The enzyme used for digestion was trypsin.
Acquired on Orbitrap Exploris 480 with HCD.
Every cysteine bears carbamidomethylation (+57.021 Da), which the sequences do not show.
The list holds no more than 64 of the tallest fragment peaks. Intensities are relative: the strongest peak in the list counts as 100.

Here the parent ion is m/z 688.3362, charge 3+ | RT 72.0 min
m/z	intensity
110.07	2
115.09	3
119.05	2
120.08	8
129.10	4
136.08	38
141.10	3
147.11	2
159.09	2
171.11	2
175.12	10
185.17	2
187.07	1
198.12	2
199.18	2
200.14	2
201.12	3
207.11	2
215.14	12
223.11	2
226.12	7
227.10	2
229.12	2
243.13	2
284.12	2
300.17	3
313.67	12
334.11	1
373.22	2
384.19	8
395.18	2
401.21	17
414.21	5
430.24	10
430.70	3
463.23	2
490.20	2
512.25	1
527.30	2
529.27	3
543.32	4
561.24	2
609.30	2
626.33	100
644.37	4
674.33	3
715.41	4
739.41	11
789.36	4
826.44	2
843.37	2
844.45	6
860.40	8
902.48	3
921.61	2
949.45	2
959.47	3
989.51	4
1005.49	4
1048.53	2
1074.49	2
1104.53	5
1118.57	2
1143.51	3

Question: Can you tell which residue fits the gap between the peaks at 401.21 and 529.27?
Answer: A residue mass of 128.06, that of glutamine (Q), matches the observed gap of 128.06.

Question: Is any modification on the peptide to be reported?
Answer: Yes. To report: oxidation on M5.

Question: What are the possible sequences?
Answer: IWNLM(ox)DAVDSYIPQPER - 0.99

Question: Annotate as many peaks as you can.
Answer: [(626.33, "y5"), (136.08, "Y immonium"), (401.21, "y3"), (313.67, "y5^2"), (739.41, "y6"), (175.12, "y1"), (860.40, "b7"), (384.19, "y3-17"), (226.12, "int. PQ"), (1104.53, "y9"), (414.21, "b3"), (789.36, "b6"), (989.51, "y8"), (902.48, "y7"), (529.27, "y4"), (959.47, "b8"), (300.17, "b2"), (674.33, "b5"), (1143.51, "b10-18"), (609.30, "y5-17"), (843.37, "b7-17"), (227.10, "int. PE"), (490.20, "int. NLM(ox)D"), (1074.49, "b9"), (527.30, "b4"), (159.09, "W immonium"), (198.12, "int. PQ-28"), (171.11, "int. AV"), (187.07, "int. DA"), (512.25, "y4-17"), (334.11, "int. M(ox)DA")]

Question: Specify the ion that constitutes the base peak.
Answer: The ion at m/z 626.33 is y5, corresponding to the last 5 residues (PQPER), charge 1+.